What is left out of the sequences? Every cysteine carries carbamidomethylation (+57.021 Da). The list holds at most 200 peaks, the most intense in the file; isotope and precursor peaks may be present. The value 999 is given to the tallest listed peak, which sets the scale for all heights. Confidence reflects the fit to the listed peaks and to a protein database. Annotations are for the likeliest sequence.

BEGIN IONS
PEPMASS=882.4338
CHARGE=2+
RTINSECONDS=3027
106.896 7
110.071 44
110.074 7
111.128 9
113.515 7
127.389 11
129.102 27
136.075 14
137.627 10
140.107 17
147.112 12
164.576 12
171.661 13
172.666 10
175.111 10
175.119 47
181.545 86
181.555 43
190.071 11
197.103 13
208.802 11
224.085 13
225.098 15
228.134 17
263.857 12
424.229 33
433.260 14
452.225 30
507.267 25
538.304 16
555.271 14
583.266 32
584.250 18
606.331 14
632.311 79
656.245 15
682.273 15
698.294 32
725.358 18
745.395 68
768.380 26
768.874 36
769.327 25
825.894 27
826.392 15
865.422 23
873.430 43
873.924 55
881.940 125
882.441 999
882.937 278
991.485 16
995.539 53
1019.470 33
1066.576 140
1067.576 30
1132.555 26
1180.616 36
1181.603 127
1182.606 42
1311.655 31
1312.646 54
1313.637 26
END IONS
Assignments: y1+ (175.119); y6+ (632.311); y7+ (745.395); y9+ (995.539); y10+ (1066.576); y11+ (1181.603); y12+ (1312.646); y13++ (725.358); y14++ (768.874); y15++ (825.894); b2+ (228.134); b4+ (452.225); b5+ (583.266); b6+ (698.294); b7+ (769.327); b9+ (1019.470); b10+ (1132.555); y8-NH3+ (865.422); a4+ (424.229); a5+ (555.271); parent-H2O++ (873.430); parent-NH3++ (873.924); int SH-CO (197.103); int SH (225.098); imm(H) (110.071); y15++ isotope (826.392); y10+ isotope (1067.576); y11+ isotope (1182.606)
Leading candidate: LNSHMN(+0.98)ALHLGSQANR
Chance of being right: 99%
Mods: deamidation on N6
Elemental formula: C72H118N26O24S
Calculated monoisotopic mass: 1762.8533 Da
Intensity explained: 37%
Species: Homo sapiens
Observed mass: 1762.853 Da
Order not fixed by the main ion series: L8-H9, G11-N15

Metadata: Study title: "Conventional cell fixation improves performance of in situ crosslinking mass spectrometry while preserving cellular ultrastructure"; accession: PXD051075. Species listed for the study: Escherichia coli and Homo sapiens. The digesting enzyme was trypsin. Instrument used: Orbitrap Eclipse. Fragmentation used: HCD.